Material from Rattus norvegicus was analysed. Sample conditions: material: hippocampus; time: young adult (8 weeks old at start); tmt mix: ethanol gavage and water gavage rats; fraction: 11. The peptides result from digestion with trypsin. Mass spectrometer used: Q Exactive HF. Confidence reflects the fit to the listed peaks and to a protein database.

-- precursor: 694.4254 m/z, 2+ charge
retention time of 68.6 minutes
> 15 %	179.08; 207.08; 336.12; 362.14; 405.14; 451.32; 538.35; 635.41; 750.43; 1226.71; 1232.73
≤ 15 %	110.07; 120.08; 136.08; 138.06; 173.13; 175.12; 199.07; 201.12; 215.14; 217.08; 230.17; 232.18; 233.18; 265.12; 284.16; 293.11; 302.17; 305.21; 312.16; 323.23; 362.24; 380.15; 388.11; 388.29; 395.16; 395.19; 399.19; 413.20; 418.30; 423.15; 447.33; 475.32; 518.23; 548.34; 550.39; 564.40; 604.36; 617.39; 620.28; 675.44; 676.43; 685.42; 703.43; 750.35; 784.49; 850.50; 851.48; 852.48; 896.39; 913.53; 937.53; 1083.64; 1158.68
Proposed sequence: (tmtpro)-GIEVFSK(tmtpro)
Match probability: 99%
Competing matches: -
Calculated mass: 1386.8368 Da
Precursor mass error: -0.4 ppm
Bonds covered: 6 of 6
Protein: Sorting nexin 25 (Snx25, A0A8I5ZS17)
Protein positions: 514-520
Taxon: Rattus norvegicus
Order not shown by the fragments: none
Peak identities: 120.08 imm F, 305.21 cleaved tag, 362.24 b1, 447.33 a2, 451.32 y1, 475.32 b2, 538.35 y2, 604.36 b3, 675.44 a4, 685.42 y3, 703.43 b4, 784.49 y4, 850.50 b5, 913.53 y5, 937.53 b6